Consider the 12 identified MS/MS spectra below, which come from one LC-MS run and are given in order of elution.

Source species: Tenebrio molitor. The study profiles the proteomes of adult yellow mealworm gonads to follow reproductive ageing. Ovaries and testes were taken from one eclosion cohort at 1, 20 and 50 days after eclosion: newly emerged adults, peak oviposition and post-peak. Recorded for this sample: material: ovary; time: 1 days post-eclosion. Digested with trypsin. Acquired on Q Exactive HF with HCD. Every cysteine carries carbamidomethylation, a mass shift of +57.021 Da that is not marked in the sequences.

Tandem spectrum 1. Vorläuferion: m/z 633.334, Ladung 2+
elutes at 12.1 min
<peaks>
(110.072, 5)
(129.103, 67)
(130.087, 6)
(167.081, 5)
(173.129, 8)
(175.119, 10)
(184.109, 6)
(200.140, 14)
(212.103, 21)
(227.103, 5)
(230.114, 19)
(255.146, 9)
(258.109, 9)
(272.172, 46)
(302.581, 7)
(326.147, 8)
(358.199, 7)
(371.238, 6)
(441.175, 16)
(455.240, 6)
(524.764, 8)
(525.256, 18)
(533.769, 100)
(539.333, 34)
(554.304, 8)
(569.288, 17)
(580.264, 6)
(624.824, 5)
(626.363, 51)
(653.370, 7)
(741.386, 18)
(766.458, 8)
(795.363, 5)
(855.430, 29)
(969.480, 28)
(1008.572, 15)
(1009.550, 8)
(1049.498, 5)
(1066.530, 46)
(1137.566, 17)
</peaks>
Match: KAPNNDSPAVPR (secure, 99%)
Mods: none | Intensity explained: 72% | Cleavages seen: 10 of 11 | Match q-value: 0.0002
Identified fragments: y1 = 175.119, int PN-CO = 184.109, b2 = 200.140, int PN = 212.103, y2-NH3 = 255.146, y2 = 272.172, int PNN = 326.147, y3 = 371.238, int PNND = 441.175, y10-H2O++ = 524.764, y10-NH3++ = 525.256, y10++ = 533.769, y5 = 539.333, y11++ = 569.288, p-NH3++ = 624.824, y6 = 626.363, y7 = 741.386, y8 = 855.430, y9 = 969.480, y10-NH3 = 1049.498, y10 = 1066.530, y11 = 1137.566

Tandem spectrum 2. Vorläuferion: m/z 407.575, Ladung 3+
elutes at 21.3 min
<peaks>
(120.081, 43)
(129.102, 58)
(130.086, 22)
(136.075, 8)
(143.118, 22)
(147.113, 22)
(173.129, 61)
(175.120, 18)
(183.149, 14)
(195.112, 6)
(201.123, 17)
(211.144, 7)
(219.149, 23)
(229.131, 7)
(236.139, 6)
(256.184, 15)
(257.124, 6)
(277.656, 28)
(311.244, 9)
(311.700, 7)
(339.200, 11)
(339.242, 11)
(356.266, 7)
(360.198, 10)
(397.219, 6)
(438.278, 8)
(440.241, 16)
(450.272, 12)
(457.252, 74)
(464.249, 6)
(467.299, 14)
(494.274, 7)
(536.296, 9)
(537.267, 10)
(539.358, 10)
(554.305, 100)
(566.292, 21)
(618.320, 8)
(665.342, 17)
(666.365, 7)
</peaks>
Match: TVKPIQPPGQR (secure, 99%)
Mods: none | Intensity explained: 53% | Cleavages seen: 6 of 10 | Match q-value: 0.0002
Identified fragments: a2 = 173.129, y1 = 175.120, int PI-CO = 183.149, int PP = 195.112, b2 = 201.123, int PI = 211.144, y4++ = 229.131, y5++ = 277.656, int PIQ = 339.200, int KPI = 339.242, y3 = 360.198, y4 = 457.252, int KPIQ = 467.299, b5 = 539.358, y5 = 554.305, y6-NH3 = 665.342

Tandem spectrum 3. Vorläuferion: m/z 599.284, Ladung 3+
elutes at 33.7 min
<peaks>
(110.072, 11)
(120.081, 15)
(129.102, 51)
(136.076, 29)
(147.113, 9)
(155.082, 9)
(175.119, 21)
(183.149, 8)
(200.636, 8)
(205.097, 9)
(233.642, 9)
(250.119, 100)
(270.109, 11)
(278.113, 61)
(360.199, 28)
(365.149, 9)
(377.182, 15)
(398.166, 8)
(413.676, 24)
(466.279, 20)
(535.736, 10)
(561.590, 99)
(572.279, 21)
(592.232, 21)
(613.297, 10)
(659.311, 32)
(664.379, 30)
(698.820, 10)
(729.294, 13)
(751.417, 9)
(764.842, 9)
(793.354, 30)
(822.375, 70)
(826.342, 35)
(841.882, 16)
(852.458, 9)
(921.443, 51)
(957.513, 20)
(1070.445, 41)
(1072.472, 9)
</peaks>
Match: IPGDQSKPFPHCCPR (secure, 99%)
Mods: only the fixed ones | Intensity explained: 36% | Cleavages seen: 8 of 14 | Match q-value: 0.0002
Identified fragments: imm(H) = 110.072, imm(F) = 120.081, y1 = 175.119, a2 = 183.149, int PGD = 270.109, y5++ = 365.149, int PGDQ = 398.166, y6++ = 413.676, y8++ = 535.736, y14+++ = 561.590, y4 = 592.232, int PGDQSK = 613.297, y11-NH3++ = 698.820, y5 = 729.294, y12++ = 764.842, y13++ = 793.354, y6 = 826.342, y14++ = 841.882

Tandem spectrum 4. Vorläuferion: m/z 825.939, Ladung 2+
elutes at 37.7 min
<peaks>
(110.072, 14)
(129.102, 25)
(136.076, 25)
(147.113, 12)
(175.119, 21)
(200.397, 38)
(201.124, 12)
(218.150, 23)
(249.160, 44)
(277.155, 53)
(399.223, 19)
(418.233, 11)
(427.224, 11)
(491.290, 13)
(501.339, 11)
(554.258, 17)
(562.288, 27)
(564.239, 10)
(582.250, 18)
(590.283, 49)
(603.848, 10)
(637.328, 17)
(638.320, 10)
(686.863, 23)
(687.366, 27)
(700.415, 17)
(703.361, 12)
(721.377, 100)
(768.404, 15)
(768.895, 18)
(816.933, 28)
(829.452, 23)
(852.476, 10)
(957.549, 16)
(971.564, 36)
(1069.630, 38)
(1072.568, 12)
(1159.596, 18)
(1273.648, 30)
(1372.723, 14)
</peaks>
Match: EVSEHPEKVDALVAK (probable, 90%)
Mods: none | Intensity explained: 26% | Cleavages seen: 5 of 14 | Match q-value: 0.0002
Identified fragments: imm(H) = 110.072, y1-H2O = 129.102, y1 = 147.113, a2 = 201.124, y2 = 218.150, int VDAL = 399.223, y5 = 501.339, a5 = 554.258, b5-H2O = 564.239, b5 = 582.250, y11++ = 603.848, p-H2O++ = 816.933, y10 = 1069.630
Another precursor seems to contribute: IYVNSDKEQQAVVR (2+, m/z 824.94): y1 = 175.119, b2 = 277.155, y7 = 829.452, y8 = 957.549, y9 = 1072.568, y11 = 1273.648, y12 = 1372.723

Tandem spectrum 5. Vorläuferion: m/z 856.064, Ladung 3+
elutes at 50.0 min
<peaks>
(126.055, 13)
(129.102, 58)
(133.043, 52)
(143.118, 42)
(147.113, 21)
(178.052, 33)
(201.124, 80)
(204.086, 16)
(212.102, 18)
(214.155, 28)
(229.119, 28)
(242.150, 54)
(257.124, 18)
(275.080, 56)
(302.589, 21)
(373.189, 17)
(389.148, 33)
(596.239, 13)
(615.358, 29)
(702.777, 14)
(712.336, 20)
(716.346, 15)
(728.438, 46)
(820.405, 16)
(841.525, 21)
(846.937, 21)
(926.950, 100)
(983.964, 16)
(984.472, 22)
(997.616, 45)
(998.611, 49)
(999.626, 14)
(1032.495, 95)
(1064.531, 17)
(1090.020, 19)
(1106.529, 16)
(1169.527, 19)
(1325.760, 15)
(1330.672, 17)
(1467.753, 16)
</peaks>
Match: DICNPNPCQHGGSCIQISQRPK (probable, 90%)
Mods: only the fixed ones | Intensity explained: 63% | Cleavages seen: 10 of 21 | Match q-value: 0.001
Identified fragments: y1-H2O = 129.102, imm(C(cam)) = 133.043, y1 = 147.113, a2 = 201.124, int NP = 212.102, int IQ-CO = 214.155, b2 = 229.119, int IQ = 242.150, int CN = 275.080, b3 = 389.148, y5 = 615.358, y6 = 728.438, y16++ = 926.950, y17++ = 983.964, y17++ M+1 = 984.472, y18++ = 1032.495, y20++ = 1169.527, y12 = 1330.672, y13 = 1467.753

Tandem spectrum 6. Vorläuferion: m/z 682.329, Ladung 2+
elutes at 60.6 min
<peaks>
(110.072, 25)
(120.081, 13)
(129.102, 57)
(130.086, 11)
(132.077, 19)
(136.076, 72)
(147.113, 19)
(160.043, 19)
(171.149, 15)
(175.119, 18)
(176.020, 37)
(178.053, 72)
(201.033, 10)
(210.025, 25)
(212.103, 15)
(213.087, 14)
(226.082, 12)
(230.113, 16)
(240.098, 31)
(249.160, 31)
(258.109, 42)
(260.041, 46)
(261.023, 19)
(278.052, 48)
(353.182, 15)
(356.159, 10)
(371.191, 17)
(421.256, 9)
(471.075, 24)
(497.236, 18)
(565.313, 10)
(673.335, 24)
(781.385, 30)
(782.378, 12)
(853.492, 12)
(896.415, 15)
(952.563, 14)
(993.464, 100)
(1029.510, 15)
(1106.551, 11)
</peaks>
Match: QEIPDSELNYR (secure, 99%)
Mods: none | Intensity explained: 40% | Cleavages seen: 6 of 10 | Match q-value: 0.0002
Identified fragments: imm(Y) = 136.076, y1 = 175.119, int PD = 213.087, a2 = 230.113, b2-H2O = 240.098, b2 = 258.109, b3-H2O = 353.182, b3 = 371.191, y8++ = 497.236, y4 = 565.313, y6 = 781.385, y7 = 896.415, y8 = 993.464, y9 = 1106.551

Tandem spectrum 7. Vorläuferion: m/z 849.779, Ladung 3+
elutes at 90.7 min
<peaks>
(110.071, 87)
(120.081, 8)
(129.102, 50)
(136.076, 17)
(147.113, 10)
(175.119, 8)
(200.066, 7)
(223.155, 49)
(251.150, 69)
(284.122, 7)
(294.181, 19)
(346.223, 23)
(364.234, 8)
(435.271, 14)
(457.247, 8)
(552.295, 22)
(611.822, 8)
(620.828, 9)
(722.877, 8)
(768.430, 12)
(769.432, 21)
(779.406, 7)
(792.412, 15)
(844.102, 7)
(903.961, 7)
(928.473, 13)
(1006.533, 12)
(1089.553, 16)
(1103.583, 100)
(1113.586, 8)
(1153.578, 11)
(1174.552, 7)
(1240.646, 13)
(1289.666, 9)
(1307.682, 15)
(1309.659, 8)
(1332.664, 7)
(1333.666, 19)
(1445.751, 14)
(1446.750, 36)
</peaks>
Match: KLEGTNVTTYSLHPGAVQTDIFR (probable, 90%)
Mods: none | Intensity explained: 63% | Cleavages seen: 8 of 22 | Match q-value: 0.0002
Identified fragments: imm(H) = 110.071, imm(F) = 120.081, imm(Y) = 136.076, y1 = 175.119, int LH-CO = 223.155, int LH = 251.150, y3 = 435.271, y10++ = 552.295, y11-H2O++ = 611.822, y11++ = 620.828, b13++ = 722.877, y6 = 779.406, p-NH3+++ = 844.102, y9 = 1006.533, b10-H2O = 1089.553, y10 = 1103.583, b21++ = 1113.586, y21++ = 1153.578, y11 = 1240.646, b12-H2O = 1289.666, b12 = 1307.682

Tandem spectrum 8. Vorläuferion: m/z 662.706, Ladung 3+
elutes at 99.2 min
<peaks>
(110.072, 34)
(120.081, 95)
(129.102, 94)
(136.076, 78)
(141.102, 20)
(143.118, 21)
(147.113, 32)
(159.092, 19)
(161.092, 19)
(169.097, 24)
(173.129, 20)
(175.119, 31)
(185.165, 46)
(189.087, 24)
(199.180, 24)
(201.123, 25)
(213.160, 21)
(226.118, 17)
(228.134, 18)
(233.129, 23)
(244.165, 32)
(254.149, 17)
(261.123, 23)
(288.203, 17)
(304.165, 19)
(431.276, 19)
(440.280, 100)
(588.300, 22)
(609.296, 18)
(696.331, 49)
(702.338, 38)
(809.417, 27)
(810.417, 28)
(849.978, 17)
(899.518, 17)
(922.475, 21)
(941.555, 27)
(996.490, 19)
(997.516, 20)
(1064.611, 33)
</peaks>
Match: TSVEVRPPVVILSGFGNSK (probable, 90%)
Mods: none | Intensity explained: 36% | Cleavages seen: 7 of 18 | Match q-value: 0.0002
Identified fragments: imm(F) = 120.081, y1-H2O = 129.102, y1 = 147.113, a2 = 161.092, b2 = 189.087, y6 = 609.296, y7 = 696.331, y8 = 809.417, y8 M+1 = 810.417, y16++ = 849.978, y17++ = 899.518, b10 = 1064.611

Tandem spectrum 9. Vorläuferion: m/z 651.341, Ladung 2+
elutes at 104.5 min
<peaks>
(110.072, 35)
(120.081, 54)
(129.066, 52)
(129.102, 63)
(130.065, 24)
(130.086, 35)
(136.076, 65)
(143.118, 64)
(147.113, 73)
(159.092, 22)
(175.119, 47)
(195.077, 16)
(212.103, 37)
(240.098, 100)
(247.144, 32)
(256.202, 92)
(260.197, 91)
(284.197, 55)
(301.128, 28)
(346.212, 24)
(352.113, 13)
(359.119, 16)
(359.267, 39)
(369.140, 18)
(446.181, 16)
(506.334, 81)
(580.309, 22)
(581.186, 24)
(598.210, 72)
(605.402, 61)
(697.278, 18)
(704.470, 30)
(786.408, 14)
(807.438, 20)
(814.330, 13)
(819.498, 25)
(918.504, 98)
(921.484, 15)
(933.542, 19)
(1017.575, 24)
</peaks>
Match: (pyro)-QQENDVVFVLK (secure, 99%)
Mods: cyclisation to pyroglutamate on the N-terminus | Intensity explained: 56% | Cleavages seen: 9 of 10 | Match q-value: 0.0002
Identified fragments: imm(F) = 120.081, y1-H2O = 129.102, y1-NH3 = 130.086, y1 = 147.113, a2 = 212.103, b2 = 240.098, int VF = 247.144, y2 = 260.197, int VVF = 346.212, b3-NH3 = 352.113, int END = 359.119, y3 = 359.267, b3 = 369.140, y4 = 506.334, b5-NH3 = 581.186, b5 = 598.210, y5 = 605.402, b6 = 697.278, y6 = 704.470, y7 = 819.498, y8 = 933.542

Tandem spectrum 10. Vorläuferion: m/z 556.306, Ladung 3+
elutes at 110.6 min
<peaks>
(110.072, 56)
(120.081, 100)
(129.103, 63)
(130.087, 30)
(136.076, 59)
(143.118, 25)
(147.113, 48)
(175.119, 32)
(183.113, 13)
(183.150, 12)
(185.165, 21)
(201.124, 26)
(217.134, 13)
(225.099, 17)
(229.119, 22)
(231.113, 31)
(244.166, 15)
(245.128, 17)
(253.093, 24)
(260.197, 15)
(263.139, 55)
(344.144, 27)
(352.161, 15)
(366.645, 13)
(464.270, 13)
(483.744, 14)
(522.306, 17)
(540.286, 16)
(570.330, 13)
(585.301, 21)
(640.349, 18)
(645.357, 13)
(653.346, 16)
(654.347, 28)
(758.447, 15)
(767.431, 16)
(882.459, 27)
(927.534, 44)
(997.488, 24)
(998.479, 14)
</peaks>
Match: QFIVDHPFIFYIK (probable, 90%)
Mods: none | Intensity explained: 55% | Cleavages seen: 4 of 12 | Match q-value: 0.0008
Identified fragments: imm(H) = 110.072, imm(F) = 120.081, y1-H2O = 129.103, y1-NH3 = 130.087, imm(Y) = 136.076, y1 = 147.113, int PF-CO = 217.134, int DH-CO = 225.099, int PF = 245.128, int DH = 253.093, y2 = 260.197, int VDH = 352.161, y7++ = 464.270, b8-H2O++ = 483.744, b9-H2O++ = 540.286, y4 = 570.330, b5-H2O = 585.301, y7 = 927.534

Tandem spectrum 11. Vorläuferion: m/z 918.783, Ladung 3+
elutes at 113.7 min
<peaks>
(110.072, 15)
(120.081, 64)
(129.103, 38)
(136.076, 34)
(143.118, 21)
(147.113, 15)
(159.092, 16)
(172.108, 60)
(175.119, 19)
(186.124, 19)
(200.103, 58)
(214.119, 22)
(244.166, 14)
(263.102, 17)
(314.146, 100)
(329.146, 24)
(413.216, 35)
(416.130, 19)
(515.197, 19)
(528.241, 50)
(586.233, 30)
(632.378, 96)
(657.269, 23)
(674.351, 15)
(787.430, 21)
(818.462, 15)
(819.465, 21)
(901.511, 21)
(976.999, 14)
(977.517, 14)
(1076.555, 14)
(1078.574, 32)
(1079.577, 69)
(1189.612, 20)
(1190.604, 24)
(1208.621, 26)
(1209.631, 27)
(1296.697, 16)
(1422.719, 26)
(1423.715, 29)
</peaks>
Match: FDNPEAQSVFWHSTAHILGEALER (probable, 90%)
Mods: none | Intensity explained: 19% | Cleavages seen: 8 of 23 | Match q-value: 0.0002
Identified fragments: imm(H) = 110.072, imm(F) = 120.081, imm(W) = 159.092, y1 = 175.119, b2 = 263.102, y6 = 674.351, y7 = 787.430, y17++ = 976.999, y19++ = 1076.555, y21++ = 1189.612, y12 = 1296.697

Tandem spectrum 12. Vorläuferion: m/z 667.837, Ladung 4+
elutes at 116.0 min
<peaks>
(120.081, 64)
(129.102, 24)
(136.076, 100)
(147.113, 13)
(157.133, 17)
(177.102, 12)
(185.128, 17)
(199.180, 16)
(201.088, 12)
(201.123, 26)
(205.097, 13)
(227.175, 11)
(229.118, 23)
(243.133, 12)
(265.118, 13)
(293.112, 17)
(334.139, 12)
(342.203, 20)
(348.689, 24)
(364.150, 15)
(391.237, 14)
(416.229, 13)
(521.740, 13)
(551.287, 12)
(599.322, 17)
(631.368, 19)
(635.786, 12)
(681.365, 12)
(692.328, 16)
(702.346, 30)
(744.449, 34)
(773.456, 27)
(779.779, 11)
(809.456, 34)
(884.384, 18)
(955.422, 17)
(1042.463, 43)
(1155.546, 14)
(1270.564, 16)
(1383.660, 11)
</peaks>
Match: FPKPEPLYEAILDLSASDEHHFI (secure, 99%)
Mods: none | Intensity explained: 72% | Cleavages seen: 11 of 22 | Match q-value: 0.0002
Identified fragments: imm(F) = 120.081, imm(Y) = 136.076, int AI-CO = 157.133, int AI = 185.128, int IL-CO = 199.180, int EA = 201.088, int LS = 201.123, int IL = 227.175, int LD = 229.118, int YE-CO = 265.118, int YE = 293.112, int ILD = 342.203, b6++ = 348.689, int YEA = 364.150, y3 = 416.229, y9++ = 521.740, b9++ = 551.287, b5 = 599.322, y11++ = 635.786, y12++ = 692.328, b7 = 809.456, y7 = 884.384, y8 = 955.422, y9 = 1042.463, y10 = 1155.546, y11 = 1270.564, y12 = 1383.660